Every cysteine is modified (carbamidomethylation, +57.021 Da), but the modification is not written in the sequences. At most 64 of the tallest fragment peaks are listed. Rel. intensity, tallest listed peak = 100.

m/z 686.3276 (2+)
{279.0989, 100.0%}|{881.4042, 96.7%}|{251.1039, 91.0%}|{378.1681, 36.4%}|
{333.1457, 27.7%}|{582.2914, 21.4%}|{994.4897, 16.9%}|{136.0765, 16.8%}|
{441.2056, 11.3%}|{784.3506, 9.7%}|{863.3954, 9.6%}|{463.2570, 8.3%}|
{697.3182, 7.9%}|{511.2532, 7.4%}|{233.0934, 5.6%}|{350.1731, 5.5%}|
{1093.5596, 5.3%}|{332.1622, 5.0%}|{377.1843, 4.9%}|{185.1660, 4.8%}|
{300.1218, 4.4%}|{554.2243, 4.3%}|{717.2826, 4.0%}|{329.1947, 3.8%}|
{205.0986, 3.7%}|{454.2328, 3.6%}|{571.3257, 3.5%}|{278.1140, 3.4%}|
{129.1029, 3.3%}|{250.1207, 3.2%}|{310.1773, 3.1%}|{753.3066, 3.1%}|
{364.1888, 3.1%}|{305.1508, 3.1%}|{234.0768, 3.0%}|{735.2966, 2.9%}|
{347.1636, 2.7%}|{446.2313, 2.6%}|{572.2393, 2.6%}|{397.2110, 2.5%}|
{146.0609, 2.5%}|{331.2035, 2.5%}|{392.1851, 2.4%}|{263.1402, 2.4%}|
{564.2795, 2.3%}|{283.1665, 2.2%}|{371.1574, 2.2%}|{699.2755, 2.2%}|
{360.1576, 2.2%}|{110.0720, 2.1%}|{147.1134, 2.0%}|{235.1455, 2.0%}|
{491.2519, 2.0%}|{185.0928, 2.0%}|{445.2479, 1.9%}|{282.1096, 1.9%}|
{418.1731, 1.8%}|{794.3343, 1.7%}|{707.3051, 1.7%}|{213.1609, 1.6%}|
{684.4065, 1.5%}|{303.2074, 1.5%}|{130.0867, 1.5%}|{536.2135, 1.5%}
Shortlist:
- N(deam)YVLPSDAGGSYK: 99%
Protein match: Zinc finger and BTB domain-containing protein 39 (ZBTB39, O15060)
Location: 171-183
Precursor neutral mass: 1370.641 Da
Residues whose order the peaks leave open: N1-Y2
What each peak is: 129.10 (y1-H2O), 130.09 (y1-NH3), 136.08 (immonium Y), 147.11 (y1), 185.09 (internal-PS), 185.17 (internal-VL-CO), 213.16 (internal-VL), 235.15 (internal-YV-CO), 251.10 (a2), 263.14 (internal-YV), 279.10 (b2), 282.11 (internal-PSD-H2O), 300.12 (internal-PSD), 310.18 (y2), 350.17 (a3), 360.16 (b3-H2O), 371.16 (internal-PSDA), 378.17 (b3), 397.21 (y3), 441.21 (y9++), 454.23 (y4), 463.26 (a4), 491.25 (b4), 511.25 (y5), 564.28 (y6-H2O), 582.29 (y6), 697.32 (y7), 784.35 (y8), 863.40 (y9-H2O), 881.40 (y9), 994.49 (y10), 1093.56 (y11)

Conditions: Sample origin: Homo sapiens. Protein cleavage by trypsin. Fragmentation was done with HCD.